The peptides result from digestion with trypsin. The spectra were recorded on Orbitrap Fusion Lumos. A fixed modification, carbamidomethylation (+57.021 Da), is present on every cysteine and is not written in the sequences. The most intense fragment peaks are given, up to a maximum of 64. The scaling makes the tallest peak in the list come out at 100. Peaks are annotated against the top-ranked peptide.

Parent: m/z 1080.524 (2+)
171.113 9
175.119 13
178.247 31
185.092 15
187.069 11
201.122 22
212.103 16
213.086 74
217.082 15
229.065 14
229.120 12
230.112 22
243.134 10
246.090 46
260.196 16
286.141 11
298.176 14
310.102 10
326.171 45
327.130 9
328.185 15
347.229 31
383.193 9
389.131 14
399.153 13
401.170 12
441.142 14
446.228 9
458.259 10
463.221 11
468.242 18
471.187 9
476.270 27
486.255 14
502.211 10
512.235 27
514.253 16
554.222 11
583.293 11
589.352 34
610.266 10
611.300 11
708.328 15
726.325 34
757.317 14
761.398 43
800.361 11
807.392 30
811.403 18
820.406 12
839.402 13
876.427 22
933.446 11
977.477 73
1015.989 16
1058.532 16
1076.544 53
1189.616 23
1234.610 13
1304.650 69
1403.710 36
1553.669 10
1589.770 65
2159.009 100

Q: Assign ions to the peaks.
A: {"internal PD": 213.086, "y9": 977.477, "y12": 1304.650, "y15": 1589.770, "y10": 1076.544, "b2": 246.090, "internal PDL": 326.171, "y7": 761.398, "y13": 1403.710, "y5": 589.352, "y3": 347.229, "internal PDLGE": 512.235, "y4": 476.270, "y11": 1189.616, "internal VT": 201.122, "y8": 876.427, "y10-H2O": 1058.532, "y2": 260.196, "internal NP": 212.103, "internal VDI": 328.185, "internal TD": 217.082, "internal PD-CO": 185.092, "b2-NH3": 229.065, "internal TDGD": 389.131, "b4-NH3": 441.142, "b7": 757.317, "internal PDLGEV": 611.300, "b5-NH3": 554.222, "internal GE": 187.069, "b15-H2O": 1553.669, "internal IE": 243.134, "b6-H2O": 610.266, "y4-H2O": 458.259, "internal NPD": 327.130, "internal PDLG": 383.193, "internal LG": 171.113}

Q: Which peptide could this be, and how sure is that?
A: MNPDLGEVDIVTDGDIESLK
Assignment confidence: 99%
Not ruled out: n/a

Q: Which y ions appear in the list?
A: y2, y3, y4, y5, y7, y8, y9, y10, y11, y12, y13 and y15.

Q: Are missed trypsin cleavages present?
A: None were missed.